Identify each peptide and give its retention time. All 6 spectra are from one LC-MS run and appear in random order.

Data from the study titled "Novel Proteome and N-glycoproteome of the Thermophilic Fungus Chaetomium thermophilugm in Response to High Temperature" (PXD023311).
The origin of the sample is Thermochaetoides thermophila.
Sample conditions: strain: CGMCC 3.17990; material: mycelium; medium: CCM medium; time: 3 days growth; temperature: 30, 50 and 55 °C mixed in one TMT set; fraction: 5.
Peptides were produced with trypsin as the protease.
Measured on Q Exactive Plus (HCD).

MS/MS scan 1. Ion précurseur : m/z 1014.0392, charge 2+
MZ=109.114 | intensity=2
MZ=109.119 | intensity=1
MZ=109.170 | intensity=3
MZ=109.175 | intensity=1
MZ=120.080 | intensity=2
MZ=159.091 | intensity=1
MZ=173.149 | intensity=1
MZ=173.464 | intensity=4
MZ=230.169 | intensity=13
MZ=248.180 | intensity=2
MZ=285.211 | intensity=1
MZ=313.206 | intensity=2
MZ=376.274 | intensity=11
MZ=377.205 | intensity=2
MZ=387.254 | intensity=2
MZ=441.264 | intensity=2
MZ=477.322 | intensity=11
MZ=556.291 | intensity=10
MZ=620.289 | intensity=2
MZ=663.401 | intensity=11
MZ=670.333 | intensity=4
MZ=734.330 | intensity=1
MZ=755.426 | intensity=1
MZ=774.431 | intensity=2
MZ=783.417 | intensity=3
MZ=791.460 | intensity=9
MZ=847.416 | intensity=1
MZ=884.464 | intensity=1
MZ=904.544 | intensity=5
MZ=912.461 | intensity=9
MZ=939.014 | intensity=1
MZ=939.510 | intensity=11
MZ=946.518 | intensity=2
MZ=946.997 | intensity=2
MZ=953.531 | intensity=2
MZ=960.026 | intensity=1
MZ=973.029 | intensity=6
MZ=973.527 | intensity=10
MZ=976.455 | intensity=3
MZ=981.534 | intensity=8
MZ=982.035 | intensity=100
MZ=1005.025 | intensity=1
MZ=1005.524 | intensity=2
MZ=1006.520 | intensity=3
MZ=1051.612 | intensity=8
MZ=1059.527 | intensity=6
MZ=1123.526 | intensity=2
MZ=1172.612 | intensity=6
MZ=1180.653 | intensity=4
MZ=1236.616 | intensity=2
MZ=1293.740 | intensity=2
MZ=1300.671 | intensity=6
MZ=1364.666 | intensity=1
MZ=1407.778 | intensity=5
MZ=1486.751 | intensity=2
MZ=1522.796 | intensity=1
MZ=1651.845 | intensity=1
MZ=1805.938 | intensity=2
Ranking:
#1 (tmt)-M(ox)QDNLEFLQWTK(tmt) (99%)
Matched peaks:
120.080: immonium F
159.091: immonium W
230.169: cleaved tag
376.274: y1
377.205: b1
441.264: b2-CH4SO
477.322: y2
556.291: b3-CH4SO
620.289: b3
663.401: y3
670.333: b4-CH4SO
734.330: b4
774.431: y4-NH3
783.417: b5-CH4SO
791.460: y4
847.416: b5
904.544: y5
912.461: b6-CH4SO
976.455: b6
982.035: parent-CH4SO++
1005.025: parent-H2O++
1005.524: parent-NH3++
1051.612: y6
1059.527: b7-CH4SO
1123.526: b7
1172.612: b8-CH4SO
1180.653: y7
1236.616: b8
1293.740: y8
1300.671: b9-CH4SO
1364.666: b9
1407.778: y9
1486.751: b10-CH4SO
1522.796: y10
Elution time: 31.2 minutes

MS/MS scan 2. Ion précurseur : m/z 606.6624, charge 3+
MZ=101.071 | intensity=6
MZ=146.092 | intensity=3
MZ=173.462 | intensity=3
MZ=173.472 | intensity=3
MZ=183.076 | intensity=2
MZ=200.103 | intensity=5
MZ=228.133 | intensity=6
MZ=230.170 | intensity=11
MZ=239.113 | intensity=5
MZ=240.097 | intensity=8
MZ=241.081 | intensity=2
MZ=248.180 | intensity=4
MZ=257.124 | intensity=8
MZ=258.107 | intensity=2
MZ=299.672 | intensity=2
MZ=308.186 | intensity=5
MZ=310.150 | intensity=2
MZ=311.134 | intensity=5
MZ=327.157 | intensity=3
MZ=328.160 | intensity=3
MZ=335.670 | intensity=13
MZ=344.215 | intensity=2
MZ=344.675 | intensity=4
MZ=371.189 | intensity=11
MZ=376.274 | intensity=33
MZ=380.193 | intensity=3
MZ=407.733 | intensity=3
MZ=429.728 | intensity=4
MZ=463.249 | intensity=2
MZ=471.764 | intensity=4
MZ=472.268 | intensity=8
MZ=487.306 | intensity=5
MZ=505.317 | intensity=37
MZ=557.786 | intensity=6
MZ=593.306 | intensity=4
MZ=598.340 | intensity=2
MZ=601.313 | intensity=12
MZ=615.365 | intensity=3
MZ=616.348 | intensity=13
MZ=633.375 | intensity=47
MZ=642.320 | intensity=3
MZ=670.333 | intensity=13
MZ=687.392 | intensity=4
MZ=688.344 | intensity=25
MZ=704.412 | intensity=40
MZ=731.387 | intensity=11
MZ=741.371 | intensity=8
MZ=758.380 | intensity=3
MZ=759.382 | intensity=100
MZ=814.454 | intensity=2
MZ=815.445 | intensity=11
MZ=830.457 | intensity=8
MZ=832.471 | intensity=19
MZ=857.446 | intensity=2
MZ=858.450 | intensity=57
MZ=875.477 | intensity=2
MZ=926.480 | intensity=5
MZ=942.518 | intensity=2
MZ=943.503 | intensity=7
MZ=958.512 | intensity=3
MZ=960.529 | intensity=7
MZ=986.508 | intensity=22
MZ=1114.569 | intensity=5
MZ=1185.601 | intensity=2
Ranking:
#1 (tmt)-NQESAVQQAQEK(tmt) (99%)
Matched peaks:
101.071: immonium Q
200.103: int QA
228.133: int VQ
230.170: cleaved tag
240.097: int QE-H2O
257.124: int QQ
258.107: int QE
308.186: y3-H2O++
328.160: int QQA
344.215: b1
376.274: y1
407.733: y5-H2O++
471.764: y6-H2O++
472.268: b2
487.306: y2-H2O
505.317: y2
601.313: b3
615.365: y3-H2O
616.348: y3-NH3
633.375: y3
670.333: b4-H2O
687.392: y4-NH3
688.344: b4
704.412: y4
731.387: a5
741.371: b5-H2O
759.382: b5
814.454: y5-H2O
815.445: y5-NH3
830.457: a6
832.471: y5
858.450: b6
942.518: y6-H2O
943.503: y6-NH3
958.512: a7
960.529: y6
986.508: b7
1114.569: b8
1185.601: b9
Elution time: 11.3 minutes

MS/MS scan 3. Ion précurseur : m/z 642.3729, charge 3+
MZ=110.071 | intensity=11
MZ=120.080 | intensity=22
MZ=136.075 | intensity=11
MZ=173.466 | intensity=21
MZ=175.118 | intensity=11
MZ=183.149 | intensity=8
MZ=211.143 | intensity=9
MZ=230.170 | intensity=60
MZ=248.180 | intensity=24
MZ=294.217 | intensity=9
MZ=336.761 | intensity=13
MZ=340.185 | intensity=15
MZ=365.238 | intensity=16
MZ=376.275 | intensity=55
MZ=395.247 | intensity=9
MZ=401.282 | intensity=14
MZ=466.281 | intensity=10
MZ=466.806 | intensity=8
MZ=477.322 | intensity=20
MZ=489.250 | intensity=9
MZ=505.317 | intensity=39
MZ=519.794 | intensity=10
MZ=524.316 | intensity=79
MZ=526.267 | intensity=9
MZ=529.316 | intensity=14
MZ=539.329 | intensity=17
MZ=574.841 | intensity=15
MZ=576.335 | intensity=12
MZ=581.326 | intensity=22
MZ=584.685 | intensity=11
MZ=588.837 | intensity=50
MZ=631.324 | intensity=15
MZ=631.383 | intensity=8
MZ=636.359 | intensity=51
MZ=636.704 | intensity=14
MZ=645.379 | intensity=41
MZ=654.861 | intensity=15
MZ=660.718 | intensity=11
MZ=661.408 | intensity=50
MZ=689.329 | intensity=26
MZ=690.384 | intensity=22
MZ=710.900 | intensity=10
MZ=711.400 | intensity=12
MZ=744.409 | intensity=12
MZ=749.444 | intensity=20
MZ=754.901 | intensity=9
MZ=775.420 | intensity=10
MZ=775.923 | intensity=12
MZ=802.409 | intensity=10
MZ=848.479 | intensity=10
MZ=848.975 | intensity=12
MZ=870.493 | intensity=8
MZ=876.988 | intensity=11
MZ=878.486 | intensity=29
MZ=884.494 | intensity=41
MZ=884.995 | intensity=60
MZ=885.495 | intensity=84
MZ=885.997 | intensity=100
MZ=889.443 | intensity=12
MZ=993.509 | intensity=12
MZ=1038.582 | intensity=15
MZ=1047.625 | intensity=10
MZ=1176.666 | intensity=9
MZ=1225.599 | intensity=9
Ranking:
#1 (tmt)-K(tmt)ITMDELMEK(tmt) (99%)
Matched peaks:
230.170: cleaved tag
294.217: b1++
376.275: y1
401.282: b3++
466.806: b4++
505.317: y2
524.316: b5++
588.837: b6++
636.359: y3
645.379: b7++
710.900: b8++
711.400: b8++ isotope
749.444: y4
775.420: b9++
775.923: b9++ isotope
878.486: y5
993.509: y6
1047.625: b5
1176.666: b6
1225.599: y8
Elution time: 25.1 minutes

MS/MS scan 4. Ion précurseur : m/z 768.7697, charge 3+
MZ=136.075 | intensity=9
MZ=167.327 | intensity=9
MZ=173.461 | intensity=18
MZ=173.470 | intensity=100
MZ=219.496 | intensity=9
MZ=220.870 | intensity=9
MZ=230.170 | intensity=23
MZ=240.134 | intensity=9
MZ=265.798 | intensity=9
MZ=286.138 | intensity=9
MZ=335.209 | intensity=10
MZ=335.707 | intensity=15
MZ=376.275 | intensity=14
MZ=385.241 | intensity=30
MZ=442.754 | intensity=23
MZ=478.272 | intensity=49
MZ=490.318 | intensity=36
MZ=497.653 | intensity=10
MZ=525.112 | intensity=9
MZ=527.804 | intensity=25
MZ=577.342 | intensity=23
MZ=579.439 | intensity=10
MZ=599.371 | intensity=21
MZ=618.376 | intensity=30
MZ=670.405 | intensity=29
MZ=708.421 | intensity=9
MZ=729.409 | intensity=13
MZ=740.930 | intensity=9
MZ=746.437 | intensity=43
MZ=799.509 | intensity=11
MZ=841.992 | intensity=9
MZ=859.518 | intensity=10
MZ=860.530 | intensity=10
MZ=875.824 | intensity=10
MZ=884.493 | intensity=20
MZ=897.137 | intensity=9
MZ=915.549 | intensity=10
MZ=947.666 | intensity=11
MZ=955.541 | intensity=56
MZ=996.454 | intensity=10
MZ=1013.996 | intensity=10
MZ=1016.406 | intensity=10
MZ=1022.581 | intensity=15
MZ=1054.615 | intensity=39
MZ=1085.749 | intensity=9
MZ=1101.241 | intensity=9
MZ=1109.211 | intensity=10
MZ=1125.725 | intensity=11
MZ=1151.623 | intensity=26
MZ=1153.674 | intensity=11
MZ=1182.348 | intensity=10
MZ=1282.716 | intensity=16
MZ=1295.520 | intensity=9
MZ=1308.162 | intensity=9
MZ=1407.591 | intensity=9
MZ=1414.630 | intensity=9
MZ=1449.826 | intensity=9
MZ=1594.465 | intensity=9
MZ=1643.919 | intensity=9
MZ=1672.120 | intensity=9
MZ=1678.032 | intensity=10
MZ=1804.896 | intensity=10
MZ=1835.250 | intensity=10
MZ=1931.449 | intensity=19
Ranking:
#1 (tmt)-GIQAAVDAVVEYLQQNK(tmt) (99%)
Matched peaks:
136.075: immonium Y
230.170: cleaved tag
286.138: int AVD
376.275: y1
490.318: y2
599.371: b4
618.376: y3
670.405: b5
729.409: y4-NH3
746.437: y4
859.518: y5
955.541: b8
1022.581: y6
1054.615: b9
1151.623: y7
1153.674: b10
1282.716: b11
Elution time: 39.7 minutes

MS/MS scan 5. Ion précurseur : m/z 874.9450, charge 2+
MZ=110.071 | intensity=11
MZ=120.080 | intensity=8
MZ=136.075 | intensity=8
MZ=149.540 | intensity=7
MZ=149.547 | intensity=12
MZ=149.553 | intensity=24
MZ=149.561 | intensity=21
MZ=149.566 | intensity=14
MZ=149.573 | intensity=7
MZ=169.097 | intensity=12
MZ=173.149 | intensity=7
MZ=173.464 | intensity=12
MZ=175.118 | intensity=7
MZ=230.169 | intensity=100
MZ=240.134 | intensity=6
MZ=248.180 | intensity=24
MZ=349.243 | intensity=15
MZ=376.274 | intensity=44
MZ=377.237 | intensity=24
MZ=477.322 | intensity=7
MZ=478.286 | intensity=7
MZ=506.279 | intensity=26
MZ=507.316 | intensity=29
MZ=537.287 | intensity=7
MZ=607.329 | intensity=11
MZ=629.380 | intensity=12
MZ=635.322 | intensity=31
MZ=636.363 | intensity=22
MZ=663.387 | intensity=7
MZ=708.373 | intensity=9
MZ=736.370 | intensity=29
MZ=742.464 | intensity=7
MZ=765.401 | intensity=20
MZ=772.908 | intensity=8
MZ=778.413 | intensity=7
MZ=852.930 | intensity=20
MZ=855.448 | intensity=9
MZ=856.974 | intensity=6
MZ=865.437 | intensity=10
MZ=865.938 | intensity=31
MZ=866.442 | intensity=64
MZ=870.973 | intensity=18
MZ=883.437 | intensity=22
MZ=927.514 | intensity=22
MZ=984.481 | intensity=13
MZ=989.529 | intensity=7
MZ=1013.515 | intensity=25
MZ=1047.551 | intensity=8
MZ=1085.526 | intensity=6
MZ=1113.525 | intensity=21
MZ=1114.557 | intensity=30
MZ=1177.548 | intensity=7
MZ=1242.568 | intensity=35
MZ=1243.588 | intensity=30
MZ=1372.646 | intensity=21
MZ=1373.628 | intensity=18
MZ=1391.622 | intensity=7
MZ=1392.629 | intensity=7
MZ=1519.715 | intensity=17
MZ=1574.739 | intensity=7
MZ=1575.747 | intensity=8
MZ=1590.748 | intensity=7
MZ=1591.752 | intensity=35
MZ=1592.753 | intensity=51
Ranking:
#1 (tmt)-FEETFTEEMK(tmt) (99%)
Matched peaks:
120.080: immonium F
230.169: cleaved tag
349.243: a1
376.274: y1
377.237: b1
478.286: a2
506.279: b2
507.316: y2
607.329: a3
635.322: b3
636.363: y3
708.373: a4
736.370: b4
765.401: y4
855.448: a5
865.938: parent-H2O++
866.442: y5
883.437: b5
984.481: b6
1013.515: y6
1085.526: a7
1113.525: b7
1114.557: y7
1242.568: b8
1372.646: y9
Elution time: 27.1 minutes

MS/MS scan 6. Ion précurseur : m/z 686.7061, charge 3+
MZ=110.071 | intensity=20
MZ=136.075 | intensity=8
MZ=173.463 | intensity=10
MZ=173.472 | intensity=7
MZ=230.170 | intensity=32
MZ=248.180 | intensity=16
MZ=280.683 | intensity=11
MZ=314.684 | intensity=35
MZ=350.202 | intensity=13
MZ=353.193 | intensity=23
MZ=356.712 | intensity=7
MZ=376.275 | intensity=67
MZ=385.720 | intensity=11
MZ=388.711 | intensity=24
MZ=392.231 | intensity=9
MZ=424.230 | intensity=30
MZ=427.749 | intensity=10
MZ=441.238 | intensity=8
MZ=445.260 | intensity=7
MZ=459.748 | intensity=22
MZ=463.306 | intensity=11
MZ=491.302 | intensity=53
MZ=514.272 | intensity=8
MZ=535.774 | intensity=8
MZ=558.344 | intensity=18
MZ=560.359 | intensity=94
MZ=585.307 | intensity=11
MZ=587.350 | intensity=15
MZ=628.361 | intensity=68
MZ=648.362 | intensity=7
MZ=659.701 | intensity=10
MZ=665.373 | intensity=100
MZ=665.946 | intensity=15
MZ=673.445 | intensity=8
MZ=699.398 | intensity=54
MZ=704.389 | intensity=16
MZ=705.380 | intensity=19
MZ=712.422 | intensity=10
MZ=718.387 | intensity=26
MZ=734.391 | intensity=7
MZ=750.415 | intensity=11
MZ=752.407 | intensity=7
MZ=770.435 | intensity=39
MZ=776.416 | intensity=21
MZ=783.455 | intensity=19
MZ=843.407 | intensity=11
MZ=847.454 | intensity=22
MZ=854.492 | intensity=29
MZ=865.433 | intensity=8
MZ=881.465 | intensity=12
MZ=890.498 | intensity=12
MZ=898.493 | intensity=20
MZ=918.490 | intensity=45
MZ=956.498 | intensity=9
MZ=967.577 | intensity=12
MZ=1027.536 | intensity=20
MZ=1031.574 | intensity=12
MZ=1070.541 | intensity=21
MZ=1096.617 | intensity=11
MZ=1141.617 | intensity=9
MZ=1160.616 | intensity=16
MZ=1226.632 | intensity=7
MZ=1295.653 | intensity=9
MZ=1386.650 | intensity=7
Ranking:
#1 (tmt)-NTLM(ox)AAALEQAAHDK(tmt) (99%)
Matched peaks:
110.071: immonium H
230.170: cleaved tag
314.684: y3++
350.202: y4++
376.275: y1
385.720: y5++
441.238: y6-NH3++
445.260: b2
491.302: y2
514.272: y7++
558.344: b3
628.361: y3
665.373: parent-CH4SO+++
699.398: y4
705.380: b4
712.422: b5-CH4SO
770.435: y5
776.416: b5
783.455: b6-CH4SO
847.454: b6
854.492: b7-CH4SO
881.465: y6-NH3
890.498: a7
898.493: y6
918.490: b7
967.577: b8-CH4SO
1027.536: y7
1031.574: b8
1096.617: b9-CH4SO
1160.616: b9
Elution time: 20.3 minutes